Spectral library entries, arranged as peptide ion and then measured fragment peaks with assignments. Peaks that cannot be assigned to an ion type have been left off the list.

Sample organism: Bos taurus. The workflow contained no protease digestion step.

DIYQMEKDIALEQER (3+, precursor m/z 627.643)
mz: 102.055, int: 23.2 [Imm-E]
mz: 136.075, int: 80.5 [Imm-Y]
mz: 201.123, int: 74.1 [a2]
mz: 229.117, int: 16.2 [b2]
mz: 561.260, int: 40.5 [y4]
mz: 674.345, int: 43.9 [y5]
mz: 681.339, int: 14.6 [y11 2+]
mz: 745.379, int: 38.8 [y6]
mz: 817.906, int: 13.8 [y13-H2O 2+]
mz: 973.494, int: 20.9 [y8]
mz: 1023.439, int: 48.4 [b8]
mz: 1472.712, int: 19.6 [y12-NH3]
mz: 1652.785, int: 100.0 [y13]
ID confidence: 0.99

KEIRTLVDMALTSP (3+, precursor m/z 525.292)
mz: 104.053, int: 4.1 [Imm-M]
mz: 116.070, int: 41.9 [y1]
mz: 203.102, int: 18.6 [y2]
mz: 240.133, int: 4.2 [b2-H2O]
mz: 371.229, int: 4.6 [b3]
mz: 840.532, int: 6.7 [b7]
mz: 955.555, int: 21.3 [b8]
mz: 1086.592, int: 33.6 [b9]
mz: 1129.636, int: 17.4 [a10]
mz: 1157.630, int: 100.0 [b10]
mz: 1242.724, int: 6.4 [a11]
mz: 1270.709, int: 27.2 [b11]
mz: 1353.745, int: 29.2 [b12-H2O]
mz: 1371.769, int: 11.6 [b12]
ID confidence: 0.99

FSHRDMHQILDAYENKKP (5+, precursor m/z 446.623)
mz: 110.071, int: 12.1 [Imm-H]
mz: 116.070, int: 35.8 [y1]
mz: 120.080, int: 78.3 [Imm-F]
mz: 136.075, int: 64.9 [Imm-Y]
mz: 207.112, int: 10.1 [a2]
mz: 486.301, int: 8.5 [y4]
mz: 500.283, int: 8.9 [internal-ENKK]
mz: 615.347, int: 10.1 [y5]
mz: 774.333, int: 10.2 [b6]
mz: 849.444, int: 9.9 [y7]
mz: 883.397, int: 46.5 [a7]
mz: 911.392, int: 50.2 [b7]
mz: 964.474, int: 26.9 [y8]
mz: 1011.451, int: 17.0 [a8]
mz: 1032.995, int: 8.9 [y17-NH3 2+]
mz: 1039.448, int: 94.9 [b8]
mz: 1077.555, int: 23.9 [y9]
mz: 1124.543, int: 32.8 [a9]
mz: 1152.534, int: 39.2 [b9]
mz: 1363.618, int: 16.2 [b11-NH3]
mz: 1380.643, int: 100.0 [b11]
mz: 1451.680, int: 22.4 [b12]
mz: 2082.009, int: 47.0 [y17]
ID confidence: 0.99

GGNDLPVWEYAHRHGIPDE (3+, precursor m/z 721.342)
mz: 229.092, int: 1.6 [b3]
mz: 230.076, int: 1.4 [internal-ND]
mz: 327.092, int: 1.1 [b4-NH3]
mz: 344.119, int: 4.6 [b4]
mz: 360.139, int: 4.7 [y3]
mz: 429.208, int: 2.9 [a5]
mz: 440.174, int: 2.1 [b5-NH3]
mz: 457.203, int: 2.9 [b5]
mz: 960.461, int: 1.2 [y8]
mz: 1031.498, int: 1.4 [y9]
mz: 1608.750, int: 4.3 [y13]
mz: 1687.787, int: 3.0 [y14-H2O]
mz: 1705.803, int: 100.0 [y14]
mz: 1802.862, int: 1.4 [b16]
mz: 1818.886, int: 13.2 [y15]
mz: 1933.915, int: 13.3 [y16]
mz: 2030.928, int: 1.2 [y17-NH3]
mz: 2047.964, int: 4.1 [y17]
ID confidence: 0.99